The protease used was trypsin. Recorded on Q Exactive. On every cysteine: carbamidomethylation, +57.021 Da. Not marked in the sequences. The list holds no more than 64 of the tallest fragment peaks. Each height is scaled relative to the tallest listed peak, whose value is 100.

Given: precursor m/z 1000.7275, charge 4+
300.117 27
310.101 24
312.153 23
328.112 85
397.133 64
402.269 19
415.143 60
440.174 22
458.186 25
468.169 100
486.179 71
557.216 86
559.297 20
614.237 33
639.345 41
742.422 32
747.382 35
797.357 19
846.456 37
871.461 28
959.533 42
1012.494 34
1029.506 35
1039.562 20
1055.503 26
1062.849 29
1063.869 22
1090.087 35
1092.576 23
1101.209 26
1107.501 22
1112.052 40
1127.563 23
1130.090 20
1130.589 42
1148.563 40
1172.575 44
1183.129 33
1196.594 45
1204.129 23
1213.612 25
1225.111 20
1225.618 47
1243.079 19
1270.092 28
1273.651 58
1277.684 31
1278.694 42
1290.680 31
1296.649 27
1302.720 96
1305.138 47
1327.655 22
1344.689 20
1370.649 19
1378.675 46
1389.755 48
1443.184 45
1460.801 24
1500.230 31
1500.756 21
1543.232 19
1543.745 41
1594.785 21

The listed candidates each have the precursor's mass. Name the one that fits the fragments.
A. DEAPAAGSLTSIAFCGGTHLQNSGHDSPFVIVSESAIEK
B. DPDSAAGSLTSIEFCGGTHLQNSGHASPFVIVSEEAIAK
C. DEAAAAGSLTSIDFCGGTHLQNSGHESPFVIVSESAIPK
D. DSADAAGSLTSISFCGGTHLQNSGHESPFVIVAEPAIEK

Result: B, DPDSAAGSLTSIEFCGGTHLQNSGHASPFVIVSEEAIAK. Compare the matched b and y ions: 4 for A, 21 for B, 1 for C and 0 for D.

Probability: 0.99
Assigned peaks:
468.169: b5-H2O
1302.720: y12
557.216: b6
328.112: b3
486.179: b5
397.133: b4-H2O
415.143: b4
1389.755: y13
1305.138: y25^2+
1225.618: y24^2+ 13C
1378.675: y26^2+
1443.184: y27^2+
1196.594: y23^2+
959.533: y9
1543.745: y29^2+ 13C
1148.563: y33^3+
846.456: y8
747.382: y7
614.237: b7
1062.849: y30^3+
871.461: y17^2+
300.117: a3
458.186: a5
310.101: b3-H2O
1460.801: y14
1225.111: y24^2+
402.269: y4
1543.232: y29^2+